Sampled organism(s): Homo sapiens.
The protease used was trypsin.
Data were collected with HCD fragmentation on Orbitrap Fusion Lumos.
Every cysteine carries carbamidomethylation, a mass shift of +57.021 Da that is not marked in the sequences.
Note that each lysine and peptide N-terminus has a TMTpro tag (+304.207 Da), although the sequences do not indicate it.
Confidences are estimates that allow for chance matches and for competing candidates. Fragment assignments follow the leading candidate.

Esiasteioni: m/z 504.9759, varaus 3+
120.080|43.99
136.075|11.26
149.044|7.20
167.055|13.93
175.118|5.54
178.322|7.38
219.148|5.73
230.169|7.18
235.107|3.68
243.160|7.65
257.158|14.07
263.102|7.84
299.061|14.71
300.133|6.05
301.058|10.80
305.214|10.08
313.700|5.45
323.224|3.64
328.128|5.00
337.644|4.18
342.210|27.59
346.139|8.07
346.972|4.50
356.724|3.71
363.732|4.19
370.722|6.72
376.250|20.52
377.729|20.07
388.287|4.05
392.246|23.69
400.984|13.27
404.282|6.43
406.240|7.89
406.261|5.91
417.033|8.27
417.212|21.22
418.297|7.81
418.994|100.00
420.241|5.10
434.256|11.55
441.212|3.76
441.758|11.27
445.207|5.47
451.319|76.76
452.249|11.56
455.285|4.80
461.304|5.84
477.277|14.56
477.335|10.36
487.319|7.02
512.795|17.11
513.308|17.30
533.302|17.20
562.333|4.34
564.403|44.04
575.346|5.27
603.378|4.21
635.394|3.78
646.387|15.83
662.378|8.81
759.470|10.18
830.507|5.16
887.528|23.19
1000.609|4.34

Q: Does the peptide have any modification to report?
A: Modifications to report: none.

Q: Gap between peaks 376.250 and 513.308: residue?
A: The difference is 137.058, which corresponds to histidine (H), residue mass 137.059.

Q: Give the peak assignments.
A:
- 175.118: y1 +R
- 533.302: y5
- 646.387: y6 +L
- 759.470: y7 +L
- 830.507: y8 +A
- 887.528: y9 +G
- 1000.609: y10 +L
- 376.250: b1 +A
- 513.308: b2 +H
- 257.158: b2^2
- 313.700: b3^2 +L
- 342.210: b4^2 +G
- 377.729: b5^2 +A
- 305.214: intact tag

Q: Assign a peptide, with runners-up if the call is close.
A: AHLGALLSALSR (confident)

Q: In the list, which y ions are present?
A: y1, y5, y6, y7, y8, y9 and y10.

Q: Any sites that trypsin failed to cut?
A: No missed sites.